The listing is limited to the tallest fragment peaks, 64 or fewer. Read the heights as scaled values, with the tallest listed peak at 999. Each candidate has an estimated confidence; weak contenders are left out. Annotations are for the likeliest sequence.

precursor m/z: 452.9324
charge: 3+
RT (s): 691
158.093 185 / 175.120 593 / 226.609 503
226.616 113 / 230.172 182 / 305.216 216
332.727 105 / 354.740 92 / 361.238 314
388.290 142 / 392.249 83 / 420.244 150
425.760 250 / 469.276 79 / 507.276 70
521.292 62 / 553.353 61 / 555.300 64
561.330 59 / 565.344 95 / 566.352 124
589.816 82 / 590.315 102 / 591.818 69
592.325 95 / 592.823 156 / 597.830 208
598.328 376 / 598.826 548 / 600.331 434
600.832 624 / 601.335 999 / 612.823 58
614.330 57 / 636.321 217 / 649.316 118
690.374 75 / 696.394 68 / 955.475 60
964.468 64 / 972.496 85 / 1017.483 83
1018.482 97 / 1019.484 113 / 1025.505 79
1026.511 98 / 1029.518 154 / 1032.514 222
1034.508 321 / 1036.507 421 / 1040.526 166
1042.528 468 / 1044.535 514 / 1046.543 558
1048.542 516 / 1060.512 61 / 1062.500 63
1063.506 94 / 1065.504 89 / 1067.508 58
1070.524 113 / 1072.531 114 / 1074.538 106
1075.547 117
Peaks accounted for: 175.120: y1 | 332.727: y3++ | 361.238: y4++ | 392.249: b1 | 521.292: b2 | 636.321: b3 | 158.093: y1-NH3 | 305.216: intact tag
Plausible peptides:
* (tmtpro)-SEDGK(tmtpro)GR [good, 85%]
* (tmtpro)-SDGEGK(tmtpro)R [speculative, 5%]
More than one peptide fits the precursor and some of the fragments.
Formula: C44[13C]14H99N13[15N]4O19; Monoisotopic mass: 1355.7654 Da; Share of listed intensity explained: 14%; Bond coverage: 5 of 6; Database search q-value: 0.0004; Organism: Mus musculus

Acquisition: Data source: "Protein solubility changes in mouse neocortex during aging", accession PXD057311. The sample analysed here came from Mus musculus. The study examines how protein solubility changes in mouse neocortex during aging, profiling the insoluble proteome (insolubilome) as a readout of proteostasis. Neocortex tissue fractions from mice of different ages were labelled with 18-plex TMT, pooled and fractionated, so every run contains all conditions. enzyme=trypsin. The fragmentation method was HCD, and the measurements were made on Orbitrap Exploris 480.